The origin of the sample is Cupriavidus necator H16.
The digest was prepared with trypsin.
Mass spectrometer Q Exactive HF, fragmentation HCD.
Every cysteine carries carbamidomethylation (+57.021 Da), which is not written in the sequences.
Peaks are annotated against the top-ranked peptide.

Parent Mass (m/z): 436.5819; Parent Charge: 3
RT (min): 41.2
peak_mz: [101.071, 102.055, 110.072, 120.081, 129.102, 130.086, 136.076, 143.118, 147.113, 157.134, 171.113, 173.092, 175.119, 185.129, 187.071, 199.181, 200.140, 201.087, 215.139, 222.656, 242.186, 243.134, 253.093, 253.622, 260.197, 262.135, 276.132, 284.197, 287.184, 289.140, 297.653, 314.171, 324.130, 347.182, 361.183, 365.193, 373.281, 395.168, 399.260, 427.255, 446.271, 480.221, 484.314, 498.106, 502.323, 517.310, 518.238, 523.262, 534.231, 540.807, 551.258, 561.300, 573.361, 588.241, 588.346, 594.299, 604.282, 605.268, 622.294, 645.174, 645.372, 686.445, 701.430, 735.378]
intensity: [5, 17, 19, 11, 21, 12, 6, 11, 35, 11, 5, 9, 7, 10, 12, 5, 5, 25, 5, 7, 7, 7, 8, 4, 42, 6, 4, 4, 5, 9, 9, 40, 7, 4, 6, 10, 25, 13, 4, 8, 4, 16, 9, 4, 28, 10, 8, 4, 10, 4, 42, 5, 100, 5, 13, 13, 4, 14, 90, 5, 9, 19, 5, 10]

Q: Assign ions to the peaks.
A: 147.113 = y1, 260.197 = y2, 373.281 = y3, 502.323 = y4, 573.361 = y5, 287.184 = y5^2+, 686.445 = y6, 540.807 = y10^2+, 365.193 = b3, 480.221 = b4, 551.258 = b5, 276.132 = b5^2+, 622.294 = b6, 735.378 = b7, 129.102 = y1-H2O, 130.086 = y1-NH3, 242.186 = y2-H2O, 484.314 = y4-H2O, 588.346 = y11-H2O^2+, 347.182 = b3-H2O, 534.231 = b5-NH3, 604.282 = b6-H2O, 605.268 = b6-NH3, 200.140 = a2, 523.262 = a5, 594.299 = a6, 157.134 = internal AI-CO, 173.092 = internal AE-CO, 185.129 = internal AI, 187.071 = internal DA, 201.087 = internal AE, 215.139 = internal EI-CO, 243.134 = internal EI, 253.093 = internal HD, 314.171 = internal IAE, 324.130 = internal HDA, 395.168 = internal HDAA, 427.255 = internal IAEI, 102.055 = E immonium, 110.072 = H immonium

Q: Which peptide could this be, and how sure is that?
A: NLHDAAIAEILK (99%)

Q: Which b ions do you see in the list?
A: b3, b4, b5, b6 and b7.